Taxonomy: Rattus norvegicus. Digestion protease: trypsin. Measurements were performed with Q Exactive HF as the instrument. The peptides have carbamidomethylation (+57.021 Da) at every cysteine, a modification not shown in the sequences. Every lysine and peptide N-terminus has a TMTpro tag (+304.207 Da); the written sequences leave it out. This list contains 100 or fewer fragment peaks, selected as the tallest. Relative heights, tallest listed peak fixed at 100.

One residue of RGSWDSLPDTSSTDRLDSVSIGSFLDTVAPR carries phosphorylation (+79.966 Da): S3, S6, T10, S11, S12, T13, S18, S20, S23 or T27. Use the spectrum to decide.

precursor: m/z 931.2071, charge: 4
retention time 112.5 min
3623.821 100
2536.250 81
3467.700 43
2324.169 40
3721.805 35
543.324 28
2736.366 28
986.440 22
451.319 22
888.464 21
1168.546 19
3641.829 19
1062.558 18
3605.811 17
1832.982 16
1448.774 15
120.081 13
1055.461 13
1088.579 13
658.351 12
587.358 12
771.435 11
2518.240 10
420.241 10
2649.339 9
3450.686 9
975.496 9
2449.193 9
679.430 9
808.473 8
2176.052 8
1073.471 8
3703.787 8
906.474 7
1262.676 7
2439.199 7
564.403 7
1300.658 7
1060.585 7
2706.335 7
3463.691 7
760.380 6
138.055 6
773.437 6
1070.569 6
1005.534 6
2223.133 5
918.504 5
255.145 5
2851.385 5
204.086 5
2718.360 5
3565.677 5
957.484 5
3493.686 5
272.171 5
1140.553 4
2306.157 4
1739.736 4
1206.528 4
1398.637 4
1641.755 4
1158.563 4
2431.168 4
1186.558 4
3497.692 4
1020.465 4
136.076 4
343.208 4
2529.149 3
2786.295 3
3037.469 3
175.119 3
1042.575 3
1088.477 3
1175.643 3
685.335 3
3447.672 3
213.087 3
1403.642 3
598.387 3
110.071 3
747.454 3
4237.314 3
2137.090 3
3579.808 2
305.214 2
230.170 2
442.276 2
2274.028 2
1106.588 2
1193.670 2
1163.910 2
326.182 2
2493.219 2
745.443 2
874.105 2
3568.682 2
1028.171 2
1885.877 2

Supporting ion data: b5 at 986.440, y26 at 2736.366 and y27 at 2851.385. Fit: S3, not S6. The fragment evidence, y22 at 2324.169, y24 at 2536.250 and y26 at 2736.366, agrees with S3 but not with T10. Ion evidence (y22 at 2324.169, y24 at 2536.250 and y26 at 2736.366) fits S3, not S11. The site turns out to be S3: RGS[Phospho]WDSLPDTSSTDRLDSVSIGSFLDTVAPR.

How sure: 0.99
Peak labels: y1 175.119, y2 272.171, y3 343.208, y4 442.276, y5 543.324, y6 658.351, y7 771.435, y8 918.504, y9 1005.534, y10 1062.558, y11 1175.643, y12 1262.676, y14 1448.774, y17 1832.982, y21 2223.133, y22 2324.169, y23 2439.199, y24 2536.250, y25 2649.339, y26 2736.366, y27 2851.385, y28 3037.469, b3 685.335, b5 986.440, b6 1073.471, b7 1186.558, b9 1398.637, b17 2274.028, y2-NH3 255.145, y3-NH3 326.182, y22-H2O 2306.157, y24-H2O 2518.240, y26-H2O 2718.360, b3-H3PO4 587.358, b4-H3PO4 773.437, b5-H3PO4 888.464, b6-H3PO4 975.496, b6-H2O 1055.461, b7-H3PO4 1088.579, b7-H2O 1168.546, b9-H3PO4 1300.658, b17-H3PO4 2176.052, b20-H3PO4 2449.193, b20-H2O 2529.149, b23-H3PO4 2706.335, b23-H2O 2786.295, a7 1158.563, precursor 3721.805, PD internal 213.087, immonium F 120.081, whole tag 305.214